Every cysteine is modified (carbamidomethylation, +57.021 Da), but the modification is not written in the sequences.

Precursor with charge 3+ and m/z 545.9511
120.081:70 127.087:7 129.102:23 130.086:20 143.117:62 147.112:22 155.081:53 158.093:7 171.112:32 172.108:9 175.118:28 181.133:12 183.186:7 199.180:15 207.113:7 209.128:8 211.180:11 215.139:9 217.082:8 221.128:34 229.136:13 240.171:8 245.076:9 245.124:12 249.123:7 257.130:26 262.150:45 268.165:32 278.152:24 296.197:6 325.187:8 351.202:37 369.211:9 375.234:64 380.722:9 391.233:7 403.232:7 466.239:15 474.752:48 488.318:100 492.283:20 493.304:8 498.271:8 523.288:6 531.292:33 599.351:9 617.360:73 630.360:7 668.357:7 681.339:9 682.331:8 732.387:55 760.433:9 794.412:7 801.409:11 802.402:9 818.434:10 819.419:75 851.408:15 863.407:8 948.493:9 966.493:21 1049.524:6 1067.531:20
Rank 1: GLMPGLTFSN[+0.9840]ELISR, probability 99%
Formula: C72H118N18O23S | Explained intensity: 62% | Measured neutral mass: 1634.831 Da | Order taken from the database: G1-L2, M3-L6
Annotated peaks:
F immonium	120.081
int. PG-CO	127.087
a2	143.117
int. PG	155.081
y1-NH3	158.093
b2	171.112
y1	175.118
int. LT	215.139
int. N[+0.9840]E-CO	217.082
int. TF-CO	221.128
int. N[+0.9840]E	245.076
y2-NH3	245.124
int. TF	249.123
y2	262.150
int. PGL	268.165
int. PGLT	369.211
y3	375.234
y4	488.318
y5-H2O	599.351
y5	617.360
y6	732.387
y7-H2O	801.409
y7	819.419
y8	966.493
y9-H2O	1049.524
y9	1067.531

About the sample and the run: organism=Homo sapiens. Protease for the digest: trypsin. Fragmentation | HCD.